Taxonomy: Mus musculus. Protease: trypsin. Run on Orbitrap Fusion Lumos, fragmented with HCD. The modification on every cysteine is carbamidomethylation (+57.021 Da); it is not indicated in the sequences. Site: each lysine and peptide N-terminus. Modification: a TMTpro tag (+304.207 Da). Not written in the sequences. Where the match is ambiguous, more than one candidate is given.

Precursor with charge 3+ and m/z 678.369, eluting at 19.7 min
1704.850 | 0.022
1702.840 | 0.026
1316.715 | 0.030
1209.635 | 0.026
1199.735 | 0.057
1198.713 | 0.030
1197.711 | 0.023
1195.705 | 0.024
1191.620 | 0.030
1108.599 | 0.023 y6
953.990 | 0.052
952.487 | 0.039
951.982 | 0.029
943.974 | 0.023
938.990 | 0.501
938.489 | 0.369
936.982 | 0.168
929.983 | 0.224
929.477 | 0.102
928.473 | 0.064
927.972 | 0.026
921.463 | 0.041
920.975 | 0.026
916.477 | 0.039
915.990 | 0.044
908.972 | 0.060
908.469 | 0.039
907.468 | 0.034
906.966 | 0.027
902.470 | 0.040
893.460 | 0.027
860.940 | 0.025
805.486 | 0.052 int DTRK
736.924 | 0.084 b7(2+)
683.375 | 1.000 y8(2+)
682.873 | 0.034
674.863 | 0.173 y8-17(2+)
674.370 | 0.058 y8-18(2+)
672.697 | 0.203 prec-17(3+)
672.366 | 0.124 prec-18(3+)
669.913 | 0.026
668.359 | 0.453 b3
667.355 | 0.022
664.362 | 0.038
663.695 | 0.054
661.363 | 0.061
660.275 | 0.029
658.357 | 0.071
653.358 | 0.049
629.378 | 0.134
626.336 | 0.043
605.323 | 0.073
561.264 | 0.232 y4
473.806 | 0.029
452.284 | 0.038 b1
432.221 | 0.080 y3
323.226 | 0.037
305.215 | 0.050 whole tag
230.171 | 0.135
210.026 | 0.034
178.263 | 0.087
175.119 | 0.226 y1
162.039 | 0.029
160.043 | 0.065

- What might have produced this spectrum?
  FTDTRKDEQER - 99%

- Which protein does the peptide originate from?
  Elongation factor 2 (Eef2, P58252), residues 56 to 66.

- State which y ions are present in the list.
  y1, y3, y4, y6 and y8.

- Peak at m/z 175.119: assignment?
  The ion observed at m/z 175.119 is y1. It represents the last residue (R), charge 1+.